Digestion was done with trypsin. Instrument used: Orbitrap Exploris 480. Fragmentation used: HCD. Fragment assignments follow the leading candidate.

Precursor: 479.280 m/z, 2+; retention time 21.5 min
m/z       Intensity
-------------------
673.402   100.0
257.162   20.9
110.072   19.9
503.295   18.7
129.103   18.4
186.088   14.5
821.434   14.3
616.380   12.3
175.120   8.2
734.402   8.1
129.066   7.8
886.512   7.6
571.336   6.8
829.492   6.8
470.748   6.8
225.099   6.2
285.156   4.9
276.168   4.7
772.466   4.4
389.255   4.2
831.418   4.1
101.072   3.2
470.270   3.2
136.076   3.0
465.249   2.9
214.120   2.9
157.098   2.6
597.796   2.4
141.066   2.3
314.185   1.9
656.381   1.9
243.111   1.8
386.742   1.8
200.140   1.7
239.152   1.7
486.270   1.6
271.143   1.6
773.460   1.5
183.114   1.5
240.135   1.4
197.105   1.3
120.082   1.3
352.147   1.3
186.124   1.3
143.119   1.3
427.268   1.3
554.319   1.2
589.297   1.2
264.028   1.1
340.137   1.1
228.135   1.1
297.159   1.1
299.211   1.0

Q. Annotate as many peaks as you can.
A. 175.120 is y1, 276.168 is y2, 389.255 is y3, 503.295 is y4, 616.380 is y5, 673.402 is y6, 772.466 is y7, 386.742 is y7++, 829.492 is y8, 886.512 is y9, 129.066 is b2, 186.088 is b3, 285.156 is b4, 486.270 is y4-NH3, 656.381 is y6-NH3, 101.072 is a2, 257.162 is a4, 470.270 is parent-H2O++, 129.103 is int. GV-CO, 157.098 is int. GV, 200.140 is int. LN-CO, 214.120 is int. GGV, 228.135 is int. LN, 271.143 is int. GGVG

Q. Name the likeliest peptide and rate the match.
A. {"AGGVGLNLTR": 0.99}

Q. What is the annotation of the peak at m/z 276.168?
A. Peak m/z 276.168 -> y2: the last 2 residues (TR), charge 1+.

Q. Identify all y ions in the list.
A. y1, y2, y3, y4, y5, y6, y7, y8 and y9.

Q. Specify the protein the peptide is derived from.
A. ATP-dependent helicase (GFC01_09540, A0A6N7ISL1, Desulfofundulus thermobenzoicus), residues 853 to 862 (shared; other genes: 1).

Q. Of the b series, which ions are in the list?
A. b2, b3 and b4.